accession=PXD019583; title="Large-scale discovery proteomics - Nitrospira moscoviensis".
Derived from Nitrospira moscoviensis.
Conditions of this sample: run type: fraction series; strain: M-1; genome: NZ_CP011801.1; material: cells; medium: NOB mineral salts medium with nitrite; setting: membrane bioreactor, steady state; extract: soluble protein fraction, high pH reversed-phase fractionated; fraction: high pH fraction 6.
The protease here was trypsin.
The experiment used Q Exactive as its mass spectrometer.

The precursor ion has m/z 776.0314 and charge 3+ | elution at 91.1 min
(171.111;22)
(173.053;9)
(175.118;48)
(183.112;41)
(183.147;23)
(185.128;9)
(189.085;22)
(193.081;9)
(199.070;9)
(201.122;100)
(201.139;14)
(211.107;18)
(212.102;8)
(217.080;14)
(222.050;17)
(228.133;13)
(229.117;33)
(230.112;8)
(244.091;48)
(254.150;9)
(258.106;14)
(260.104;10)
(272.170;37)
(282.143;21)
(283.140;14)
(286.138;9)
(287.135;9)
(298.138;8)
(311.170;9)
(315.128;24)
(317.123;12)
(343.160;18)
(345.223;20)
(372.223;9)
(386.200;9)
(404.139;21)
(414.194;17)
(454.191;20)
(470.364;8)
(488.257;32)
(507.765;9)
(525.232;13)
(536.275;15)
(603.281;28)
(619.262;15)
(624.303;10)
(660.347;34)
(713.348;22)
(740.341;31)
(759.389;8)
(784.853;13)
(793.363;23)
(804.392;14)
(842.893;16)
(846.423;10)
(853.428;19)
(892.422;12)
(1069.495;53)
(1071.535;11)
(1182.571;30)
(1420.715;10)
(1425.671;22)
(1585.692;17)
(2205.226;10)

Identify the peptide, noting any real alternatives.
EVAGDAVVC[Carbamidomethyl]GWLSELHDQANR (secure)

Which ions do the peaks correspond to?
internal VA at 171.111, y_1 at 175.118, internal SE-28 at 189.085, internal SE-18 at 199.070, a_2 at 201.122, b_2-18 at 211.107, internal SE at 217.080, internal VAG at 228.133, b_2 at 229.117, internal DQ at 244.091, internal VC[Carbamidomethyl] at 260.104, b_3-18 at 282.143, internal DAV at 286.138, internal DQA at 315.128, internal VAGD at 343.160, internal C[Carbamidomethyl]GW at 404.139, b_5-18 at 454.191, y_4 at 488.257, b_6-18 at 525.232, y_5 at 603.281, b_7-18 at 624.303, y_12^2+ at 713.348, y_6 at 740.341, y_13-17^2+ at 784.853, y_13^2+ at 793.363, y_14^2+ at 842.893, y_7 at 853.428, y_15^2+ at 892.422, y_9 at 1069.495, y_10 at 1182.571, y_12 at 1425.671, y_13 at 1585.692

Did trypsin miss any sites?
No site was missed.

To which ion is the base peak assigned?
It is a_2 at m/z 201.122: the first 2 residues (EV), charge 1+, minus CO.